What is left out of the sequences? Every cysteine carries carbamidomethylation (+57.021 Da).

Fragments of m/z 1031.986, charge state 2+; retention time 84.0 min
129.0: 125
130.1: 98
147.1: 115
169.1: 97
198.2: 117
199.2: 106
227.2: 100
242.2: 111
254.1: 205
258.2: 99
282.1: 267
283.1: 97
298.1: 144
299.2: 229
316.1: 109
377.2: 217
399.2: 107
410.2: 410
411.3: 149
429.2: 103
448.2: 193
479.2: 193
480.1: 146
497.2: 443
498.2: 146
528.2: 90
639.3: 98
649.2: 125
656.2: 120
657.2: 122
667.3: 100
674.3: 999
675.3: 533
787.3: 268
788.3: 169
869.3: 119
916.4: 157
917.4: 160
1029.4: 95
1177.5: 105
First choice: (-17.03)-QGLQSCTEFLELPEATEK
Confidence in the match: confident
Chemical formula: C89H139N21O33S
Theoretical neutral mass: 2061.9565 Da
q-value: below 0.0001
Neutral mass: 2061.957 Da
Order not fixed by the main ion series: Q1-G2, T7-F9, P13-E14, T16-E17
Peak annotations: y1-H2O = 129.0; y1 = 147.1; b2 = 169.1; a3 = 254.1; y2-H2O = 258.2; b3 = 282.1; y3 = 377.2; b4 = 410.2; b4 13C = 411.3; y4 = 448.2; b5-H2O = 479.2; b5 = 497.2; b5 13C = 498.2; b6-H2O = 639.3; y6-H2O = 656.2; b6 = 657.2; y6 = 674.3; y6 13C = 675.3; y7 = 787.3; y7 13C = 788.3; b8-H2O = 869.3; y8 = 916.4; y9 = 1029.4

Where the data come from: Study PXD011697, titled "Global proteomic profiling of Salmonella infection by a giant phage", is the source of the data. The sample was prepared from Salmonella phage SPN3US. Recorded for this sample: material: cells; medium: M9CA medium with glucose. Peptides were produced with trypsin as the protease. The spectra were recorded on Orbitrap Fusion Lumos. The fragment scans are low resolution (about ±0.5 m/z).